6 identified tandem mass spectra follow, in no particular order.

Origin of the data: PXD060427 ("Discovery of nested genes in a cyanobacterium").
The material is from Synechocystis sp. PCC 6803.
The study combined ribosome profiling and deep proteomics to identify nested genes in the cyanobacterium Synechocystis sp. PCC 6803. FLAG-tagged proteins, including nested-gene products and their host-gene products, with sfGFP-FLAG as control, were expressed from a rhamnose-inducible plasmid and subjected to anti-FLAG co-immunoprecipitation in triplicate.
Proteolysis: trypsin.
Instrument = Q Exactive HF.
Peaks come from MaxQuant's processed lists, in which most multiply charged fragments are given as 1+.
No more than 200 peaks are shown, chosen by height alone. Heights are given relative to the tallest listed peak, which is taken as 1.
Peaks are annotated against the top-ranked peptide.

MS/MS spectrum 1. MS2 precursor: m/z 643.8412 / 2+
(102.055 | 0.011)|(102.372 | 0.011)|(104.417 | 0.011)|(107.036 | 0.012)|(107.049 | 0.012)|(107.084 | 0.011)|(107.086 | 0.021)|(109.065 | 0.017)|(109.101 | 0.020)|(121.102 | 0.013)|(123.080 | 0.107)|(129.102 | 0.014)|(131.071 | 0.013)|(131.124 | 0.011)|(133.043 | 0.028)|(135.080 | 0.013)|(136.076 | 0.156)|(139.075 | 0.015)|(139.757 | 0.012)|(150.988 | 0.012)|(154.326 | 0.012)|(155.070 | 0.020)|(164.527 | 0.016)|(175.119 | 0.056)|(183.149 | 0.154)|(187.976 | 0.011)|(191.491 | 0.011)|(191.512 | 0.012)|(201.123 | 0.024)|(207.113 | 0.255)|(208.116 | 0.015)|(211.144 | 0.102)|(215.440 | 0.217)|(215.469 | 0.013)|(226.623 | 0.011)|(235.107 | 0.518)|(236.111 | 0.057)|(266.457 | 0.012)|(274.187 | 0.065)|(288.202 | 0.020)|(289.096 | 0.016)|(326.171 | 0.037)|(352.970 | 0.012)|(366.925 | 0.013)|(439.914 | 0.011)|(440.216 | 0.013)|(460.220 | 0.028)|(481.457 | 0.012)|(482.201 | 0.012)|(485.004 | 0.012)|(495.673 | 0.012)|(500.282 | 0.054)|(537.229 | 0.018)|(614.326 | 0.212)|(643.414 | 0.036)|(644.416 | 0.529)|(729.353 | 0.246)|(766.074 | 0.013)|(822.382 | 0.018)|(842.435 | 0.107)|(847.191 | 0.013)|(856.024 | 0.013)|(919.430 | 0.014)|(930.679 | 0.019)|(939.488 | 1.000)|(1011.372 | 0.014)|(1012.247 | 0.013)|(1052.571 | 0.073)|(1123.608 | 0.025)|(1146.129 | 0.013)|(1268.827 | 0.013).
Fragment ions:
| m/z | ion |
|---|---|
| 102.055 | Imm-E |
| 136.076 | Imm-Y |
| 175.119 | y1 |
| 183.149 | int. LP-28 |
| 207.113 | a2 |
| 208.116 | a2 M+1 |
| 211.144 | int. LP |
| 235.107 | b2 |
| 236.111 | b2 M+1 |
| 274.187 | y2 |
| 326.171 | int. PID |
| 440.216 | int. PIDN |
| 500.282 | y4 |
| 614.326 | y5 |
| 729.353 | y6 |
| 842.435 | y7 |
| 939.488 | y8 |
| 1052.571 | y9 |
| 1123.608 | y10 |
First choice: YALPIDNPEVR (99%)

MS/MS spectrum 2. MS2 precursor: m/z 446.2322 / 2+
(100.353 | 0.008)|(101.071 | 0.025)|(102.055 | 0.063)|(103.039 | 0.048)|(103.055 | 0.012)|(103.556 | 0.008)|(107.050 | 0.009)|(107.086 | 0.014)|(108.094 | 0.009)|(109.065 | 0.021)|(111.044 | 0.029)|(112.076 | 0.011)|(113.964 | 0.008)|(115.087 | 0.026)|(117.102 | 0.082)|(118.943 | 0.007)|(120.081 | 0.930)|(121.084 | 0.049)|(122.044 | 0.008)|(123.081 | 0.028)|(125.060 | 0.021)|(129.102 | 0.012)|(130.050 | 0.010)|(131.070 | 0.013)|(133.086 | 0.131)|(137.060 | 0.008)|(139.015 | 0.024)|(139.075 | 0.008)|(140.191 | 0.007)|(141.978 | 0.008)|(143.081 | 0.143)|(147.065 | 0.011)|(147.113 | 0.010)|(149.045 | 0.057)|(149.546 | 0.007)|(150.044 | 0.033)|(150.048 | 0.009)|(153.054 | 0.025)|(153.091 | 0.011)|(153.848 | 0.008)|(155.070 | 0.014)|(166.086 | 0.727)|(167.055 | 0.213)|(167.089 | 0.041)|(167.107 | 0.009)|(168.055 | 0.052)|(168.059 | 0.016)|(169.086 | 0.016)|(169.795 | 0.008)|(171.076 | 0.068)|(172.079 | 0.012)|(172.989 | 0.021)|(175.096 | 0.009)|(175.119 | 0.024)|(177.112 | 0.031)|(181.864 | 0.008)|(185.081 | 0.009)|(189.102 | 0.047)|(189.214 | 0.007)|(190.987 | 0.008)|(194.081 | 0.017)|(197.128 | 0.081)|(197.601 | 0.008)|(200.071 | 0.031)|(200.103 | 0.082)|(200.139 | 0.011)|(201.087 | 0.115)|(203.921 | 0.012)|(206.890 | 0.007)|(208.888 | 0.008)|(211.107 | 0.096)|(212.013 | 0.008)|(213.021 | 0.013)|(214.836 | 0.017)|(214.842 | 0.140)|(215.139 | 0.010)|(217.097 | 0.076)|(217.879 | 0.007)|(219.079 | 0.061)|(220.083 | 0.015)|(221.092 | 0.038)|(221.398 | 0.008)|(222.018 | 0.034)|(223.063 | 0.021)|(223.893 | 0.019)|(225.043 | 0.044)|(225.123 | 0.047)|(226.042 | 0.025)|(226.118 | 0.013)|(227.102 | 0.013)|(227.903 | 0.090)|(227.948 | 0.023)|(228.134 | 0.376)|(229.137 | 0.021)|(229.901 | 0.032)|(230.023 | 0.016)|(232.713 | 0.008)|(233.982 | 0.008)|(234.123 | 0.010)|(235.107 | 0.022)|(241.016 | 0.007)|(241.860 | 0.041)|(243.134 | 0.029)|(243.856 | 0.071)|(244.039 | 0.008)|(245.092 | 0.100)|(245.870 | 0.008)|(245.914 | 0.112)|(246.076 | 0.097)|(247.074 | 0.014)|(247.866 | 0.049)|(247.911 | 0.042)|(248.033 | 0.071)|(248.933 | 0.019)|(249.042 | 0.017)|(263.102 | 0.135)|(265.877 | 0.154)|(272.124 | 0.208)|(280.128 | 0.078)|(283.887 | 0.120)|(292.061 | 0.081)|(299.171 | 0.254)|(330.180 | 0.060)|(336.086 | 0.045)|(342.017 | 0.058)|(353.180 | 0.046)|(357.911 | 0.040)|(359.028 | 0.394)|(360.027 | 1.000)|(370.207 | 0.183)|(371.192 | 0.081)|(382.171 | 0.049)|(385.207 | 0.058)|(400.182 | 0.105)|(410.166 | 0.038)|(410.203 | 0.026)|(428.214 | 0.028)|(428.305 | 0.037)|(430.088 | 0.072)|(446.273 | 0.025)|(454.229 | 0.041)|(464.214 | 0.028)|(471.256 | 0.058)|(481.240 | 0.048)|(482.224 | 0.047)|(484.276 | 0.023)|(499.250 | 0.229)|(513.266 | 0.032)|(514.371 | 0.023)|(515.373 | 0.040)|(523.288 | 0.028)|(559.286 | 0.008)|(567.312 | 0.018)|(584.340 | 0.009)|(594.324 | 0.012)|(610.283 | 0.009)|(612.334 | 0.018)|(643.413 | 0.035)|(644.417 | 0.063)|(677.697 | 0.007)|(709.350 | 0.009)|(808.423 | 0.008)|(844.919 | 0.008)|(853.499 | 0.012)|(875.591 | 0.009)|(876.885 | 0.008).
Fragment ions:
| m/z | ion |
|---|---|
| 101.071 | Imm-Q |
| 102.055 | Imm-E |
| 120.081 | Imm-F |
| 121.084 | Imm-F M+1 |
| 166.086 | y1 |
| 167.089 | y1 M+1 |
| 200.139 | a2 |
| 211.107 | b2-17 |
| 228.134 | b2 |
| 229.137 | b2 M+1 |
| 263.102 | y2-17 |
| 272.124 | int. AAE |
| 280.128 | y2 |
| 299.171 | b3 |
| 353.180 | b4-17 |
| 370.207 | b4 |
| 385.207 | int. AAEL |
| 400.182 | int. QAAE |
| 428.214 | int. AELN |
| 471.256 | a5 |
| 481.240 | b5-18 |
| 482.224 | b5-17 |
| 499.250 | b5 |
| 584.340 | a6 |
| 594.324 | b6-18 |
| 612.334 | b6 |
| 709.350 | b7-17 |
First choice: VQAAELNF (98%)

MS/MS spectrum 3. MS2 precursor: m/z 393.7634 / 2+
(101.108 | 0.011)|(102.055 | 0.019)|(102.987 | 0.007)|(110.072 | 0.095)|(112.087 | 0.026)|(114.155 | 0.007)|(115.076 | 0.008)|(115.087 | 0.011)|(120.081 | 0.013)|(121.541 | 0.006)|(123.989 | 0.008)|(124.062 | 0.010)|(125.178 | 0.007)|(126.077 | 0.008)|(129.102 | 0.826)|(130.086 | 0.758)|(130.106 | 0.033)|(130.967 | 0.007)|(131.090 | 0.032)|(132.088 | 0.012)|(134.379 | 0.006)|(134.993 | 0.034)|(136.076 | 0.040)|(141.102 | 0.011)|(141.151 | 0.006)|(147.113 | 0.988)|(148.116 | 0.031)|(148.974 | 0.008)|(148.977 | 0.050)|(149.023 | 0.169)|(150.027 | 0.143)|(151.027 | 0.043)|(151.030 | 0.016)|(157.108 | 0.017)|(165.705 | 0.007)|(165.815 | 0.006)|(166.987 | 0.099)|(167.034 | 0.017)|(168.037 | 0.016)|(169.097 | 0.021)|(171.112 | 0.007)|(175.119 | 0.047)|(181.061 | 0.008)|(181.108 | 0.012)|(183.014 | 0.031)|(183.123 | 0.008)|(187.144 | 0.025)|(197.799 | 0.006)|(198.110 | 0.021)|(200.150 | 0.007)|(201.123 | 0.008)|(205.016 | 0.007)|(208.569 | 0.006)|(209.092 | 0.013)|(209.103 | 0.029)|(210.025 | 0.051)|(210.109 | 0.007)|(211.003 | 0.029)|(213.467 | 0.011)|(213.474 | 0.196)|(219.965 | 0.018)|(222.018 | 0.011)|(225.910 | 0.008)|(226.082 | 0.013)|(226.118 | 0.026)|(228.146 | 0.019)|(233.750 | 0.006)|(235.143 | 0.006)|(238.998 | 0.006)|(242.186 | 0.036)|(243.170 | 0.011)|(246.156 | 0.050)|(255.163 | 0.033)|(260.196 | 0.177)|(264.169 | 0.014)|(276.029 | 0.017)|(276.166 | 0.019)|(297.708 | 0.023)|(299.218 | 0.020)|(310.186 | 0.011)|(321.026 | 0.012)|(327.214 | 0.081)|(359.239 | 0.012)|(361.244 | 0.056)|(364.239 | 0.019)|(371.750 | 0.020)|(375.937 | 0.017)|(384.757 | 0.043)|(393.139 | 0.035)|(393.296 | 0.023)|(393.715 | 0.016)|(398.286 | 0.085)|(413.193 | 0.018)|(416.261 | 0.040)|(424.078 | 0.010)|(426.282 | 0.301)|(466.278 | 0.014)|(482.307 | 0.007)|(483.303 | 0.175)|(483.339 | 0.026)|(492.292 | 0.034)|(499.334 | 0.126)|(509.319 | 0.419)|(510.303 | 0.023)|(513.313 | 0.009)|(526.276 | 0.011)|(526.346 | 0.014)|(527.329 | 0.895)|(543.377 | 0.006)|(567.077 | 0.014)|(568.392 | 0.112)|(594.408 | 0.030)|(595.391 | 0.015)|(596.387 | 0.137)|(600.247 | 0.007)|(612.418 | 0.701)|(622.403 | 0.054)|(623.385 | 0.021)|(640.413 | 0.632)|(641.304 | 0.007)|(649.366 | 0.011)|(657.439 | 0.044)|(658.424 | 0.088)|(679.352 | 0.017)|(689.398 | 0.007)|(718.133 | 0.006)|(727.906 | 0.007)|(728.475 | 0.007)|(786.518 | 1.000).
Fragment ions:
| m/z | ion |
|---|---|
| 101.108 | Imm-K |
| 112.087 | Imm-R-17 |
| 129.102 | y1-18 |
| 130.086 | y1-17 |
| 130.106 | y1-18 M+1 |
| 131.090 | y1-17 M+1 |
| 147.113 | y1 |
| 148.116 | y1 M+1 |
| 171.112 | int. AV |
| 200.150 | a2 |
| 201.123 | int. VT |
| 228.146 | b2 |
| 242.186 | y2-18 |
| 243.170 | y2-17 |
| 255.163 | b5-18^2 |
| 260.196 | y2 |
| 264.169 | b5^2 |
| 299.218 | a3 |
| 310.186 | b3-17 |
| 327.214 | b3 |
| 361.244 | y3 |
| 384.757 | precursor-18^2 |
| 398.286 | a4 |
| 426.282 | b4 |
| 499.334 | a5 |
| 509.319 | b5-18 |
| 510.303 | b5-17 |
| 527.329 | b5 |
| 612.418 | a6 |
| 622.403 | b6-18 |
| 623.385 | b6-17 |
| 640.413 | b6 |
| 786.518 | precursor |
First choice: RAVVTLK (98%)

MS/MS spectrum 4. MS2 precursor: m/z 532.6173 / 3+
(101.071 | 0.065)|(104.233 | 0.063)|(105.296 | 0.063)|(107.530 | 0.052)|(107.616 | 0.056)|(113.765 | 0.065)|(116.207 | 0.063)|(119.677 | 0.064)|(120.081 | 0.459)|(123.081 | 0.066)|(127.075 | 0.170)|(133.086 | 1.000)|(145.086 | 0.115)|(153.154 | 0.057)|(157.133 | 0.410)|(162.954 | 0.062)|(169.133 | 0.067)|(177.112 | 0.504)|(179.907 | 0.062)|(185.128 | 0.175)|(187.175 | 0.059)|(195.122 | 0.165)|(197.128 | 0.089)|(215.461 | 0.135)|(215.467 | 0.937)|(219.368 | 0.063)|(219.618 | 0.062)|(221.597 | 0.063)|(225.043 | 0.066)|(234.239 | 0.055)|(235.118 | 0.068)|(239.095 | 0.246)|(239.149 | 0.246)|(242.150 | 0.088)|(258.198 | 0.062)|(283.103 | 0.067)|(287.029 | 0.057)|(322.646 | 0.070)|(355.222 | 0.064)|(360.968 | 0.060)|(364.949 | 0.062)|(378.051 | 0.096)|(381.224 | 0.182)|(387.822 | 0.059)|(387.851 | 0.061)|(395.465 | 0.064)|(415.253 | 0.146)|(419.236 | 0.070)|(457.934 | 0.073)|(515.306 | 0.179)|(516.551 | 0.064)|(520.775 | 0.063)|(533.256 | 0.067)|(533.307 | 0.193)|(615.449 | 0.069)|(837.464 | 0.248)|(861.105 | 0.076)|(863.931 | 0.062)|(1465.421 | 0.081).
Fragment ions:
| m/z | ion |
|---|---|
| 101.071 | Imm-Q |
| 120.081 | Imm-F |
| 157.133 | a2 |
| 185.128 | b2 |
| 242.150 | b3 |
| 381.224 | y3 |
| 419.236 | y7^2 |
| 837.464 | y7 |
First choice: ALGNQAGFPVM[Oxidation]LPHK (90%)

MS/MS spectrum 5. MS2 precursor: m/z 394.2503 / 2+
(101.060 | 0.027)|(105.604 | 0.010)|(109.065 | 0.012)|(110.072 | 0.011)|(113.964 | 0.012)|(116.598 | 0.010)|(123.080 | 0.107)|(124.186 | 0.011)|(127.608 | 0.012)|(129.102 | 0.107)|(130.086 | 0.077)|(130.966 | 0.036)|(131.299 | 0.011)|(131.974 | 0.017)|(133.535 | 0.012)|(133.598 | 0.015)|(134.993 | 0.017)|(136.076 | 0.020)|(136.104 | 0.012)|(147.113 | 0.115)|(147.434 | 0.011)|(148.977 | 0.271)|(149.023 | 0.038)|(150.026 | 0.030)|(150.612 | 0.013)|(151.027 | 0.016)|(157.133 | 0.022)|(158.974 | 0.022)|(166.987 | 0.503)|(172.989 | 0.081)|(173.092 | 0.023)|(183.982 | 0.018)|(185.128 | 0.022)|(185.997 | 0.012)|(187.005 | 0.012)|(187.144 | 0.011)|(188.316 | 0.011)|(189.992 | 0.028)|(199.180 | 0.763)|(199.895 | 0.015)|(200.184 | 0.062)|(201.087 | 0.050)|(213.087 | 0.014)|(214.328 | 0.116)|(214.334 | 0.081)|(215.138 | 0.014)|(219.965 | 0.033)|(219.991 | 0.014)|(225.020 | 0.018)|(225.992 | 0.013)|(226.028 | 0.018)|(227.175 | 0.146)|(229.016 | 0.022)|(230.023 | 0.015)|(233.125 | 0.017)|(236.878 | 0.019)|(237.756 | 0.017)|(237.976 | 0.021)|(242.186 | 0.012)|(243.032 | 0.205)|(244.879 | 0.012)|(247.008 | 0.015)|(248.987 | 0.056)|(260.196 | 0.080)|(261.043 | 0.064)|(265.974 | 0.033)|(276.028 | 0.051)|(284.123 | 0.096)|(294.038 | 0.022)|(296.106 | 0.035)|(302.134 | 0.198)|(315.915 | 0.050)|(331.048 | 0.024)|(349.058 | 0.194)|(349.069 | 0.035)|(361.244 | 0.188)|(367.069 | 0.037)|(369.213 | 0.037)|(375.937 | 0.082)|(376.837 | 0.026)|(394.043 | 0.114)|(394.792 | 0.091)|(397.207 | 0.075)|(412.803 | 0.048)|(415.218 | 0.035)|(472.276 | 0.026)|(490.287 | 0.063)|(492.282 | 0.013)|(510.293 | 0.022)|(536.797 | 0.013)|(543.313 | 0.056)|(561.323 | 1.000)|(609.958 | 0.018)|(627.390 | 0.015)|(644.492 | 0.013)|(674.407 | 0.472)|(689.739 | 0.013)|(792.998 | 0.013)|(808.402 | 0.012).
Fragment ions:
| m/z | ion |
|---|---|
| 129.102 | y1-18 |
| 130.086 | y1-17 |
| 147.113 | y1 |
| 157.133 | int. LA-28 |
| 173.092 | int. AE-28 |
| 185.128 | int. LA |
| 187.144 | int. TL-28 |
| 199.180 | a2 |
| 200.184 | a2 M+1 |
| 201.087 | int. AE |
| 215.138 | int. TL |
| 227.175 | b2 |
| 242.186 | y2-18 |
| 260.196 | y2 |
| 284.123 | int. AET-18 |
| 302.134 | int. AET |
| 361.244 | y3 |
| 415.218 | int. LAET |
| 472.276 | y4-18 |
| 490.287 | y4 |
| 510.293 | b5-18 |
| 543.313 | y5-18 |
| 561.323 | y5 |
| 674.407 | y6 |
First choice: LLAETLK (99%)

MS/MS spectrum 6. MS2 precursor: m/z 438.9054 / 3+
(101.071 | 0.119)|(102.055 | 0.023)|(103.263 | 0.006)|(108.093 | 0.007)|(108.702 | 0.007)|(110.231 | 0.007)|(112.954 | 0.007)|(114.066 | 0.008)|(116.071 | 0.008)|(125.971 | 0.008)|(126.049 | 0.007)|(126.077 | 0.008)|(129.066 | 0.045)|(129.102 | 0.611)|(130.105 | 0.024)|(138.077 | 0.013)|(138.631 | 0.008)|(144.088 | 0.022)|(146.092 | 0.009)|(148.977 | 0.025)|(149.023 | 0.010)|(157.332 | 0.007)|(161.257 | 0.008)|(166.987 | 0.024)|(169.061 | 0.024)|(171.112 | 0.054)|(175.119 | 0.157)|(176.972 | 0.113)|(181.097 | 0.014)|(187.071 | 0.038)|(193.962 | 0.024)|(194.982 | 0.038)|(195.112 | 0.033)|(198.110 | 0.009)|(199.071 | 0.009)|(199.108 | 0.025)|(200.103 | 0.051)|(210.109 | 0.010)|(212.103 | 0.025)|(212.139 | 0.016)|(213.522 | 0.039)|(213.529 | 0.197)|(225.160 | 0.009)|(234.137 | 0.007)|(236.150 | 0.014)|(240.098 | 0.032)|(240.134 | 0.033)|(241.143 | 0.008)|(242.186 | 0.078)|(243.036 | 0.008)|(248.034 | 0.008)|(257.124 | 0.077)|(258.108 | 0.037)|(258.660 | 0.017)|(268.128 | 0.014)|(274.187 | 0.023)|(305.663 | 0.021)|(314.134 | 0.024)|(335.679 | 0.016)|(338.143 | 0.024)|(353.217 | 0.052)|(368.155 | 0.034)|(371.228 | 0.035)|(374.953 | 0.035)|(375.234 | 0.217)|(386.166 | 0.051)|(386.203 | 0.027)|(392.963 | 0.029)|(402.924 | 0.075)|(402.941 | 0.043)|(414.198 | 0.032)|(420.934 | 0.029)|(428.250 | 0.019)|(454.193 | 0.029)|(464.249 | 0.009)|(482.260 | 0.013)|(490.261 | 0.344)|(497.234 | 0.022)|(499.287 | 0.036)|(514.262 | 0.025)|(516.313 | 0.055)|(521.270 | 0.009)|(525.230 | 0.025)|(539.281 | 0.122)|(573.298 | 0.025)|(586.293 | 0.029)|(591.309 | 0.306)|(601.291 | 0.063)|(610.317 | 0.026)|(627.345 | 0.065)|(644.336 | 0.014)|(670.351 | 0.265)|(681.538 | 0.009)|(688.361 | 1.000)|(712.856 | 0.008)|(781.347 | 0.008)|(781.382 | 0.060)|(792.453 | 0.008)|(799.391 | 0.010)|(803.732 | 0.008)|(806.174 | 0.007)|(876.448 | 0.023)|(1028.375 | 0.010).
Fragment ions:
| m/z | ion |
|---|---|
| 101.071 | Imm-Q |
| 102.055 | Imm-E |
| 129.066 | int. GA |
| 169.061 | int. EG-18 |
| 171.112 | int. PT-28 |
| 175.119 | y1 |
| 181.097 | int. PT-18 |
| 187.071 | int. EG |
| 199.108 | int. PT |
| 200.103 | int. AQ |
| 225.160 | b2-17 |
| 240.098 | int. EGA-18 |
| 241.143 | b5-18^2 |
| 242.186 | b2 |
| 257.124 | int. GAQ |
| 258.108 | int. EGA |
| 274.187 | y2 |
| 305.663 | b6-17^2 |
| 314.134 | int. PTD |
| 335.679 | y6-18^2 |
| 353.217 | b3-18 |
| 371.228 | b3 |
| 375.234 | y3 |
| 386.166 | int. EGAQ |
| 386.203 | int. KEGA |
| 428.250 | b4 |
| 482.260 | b5-17 |
| 490.261 | y4 |
| 499.287 | b5 |
| 573.298 | y5-18 |
| 591.309 | y5 |
| 610.317 | b6-17 |
| 627.345 | b6 |
| 670.351 | y6-18 |
| 688.361 | y6 |
| 799.391 | y7-17 |
First choice: LKEGAQPTDTVR (99%)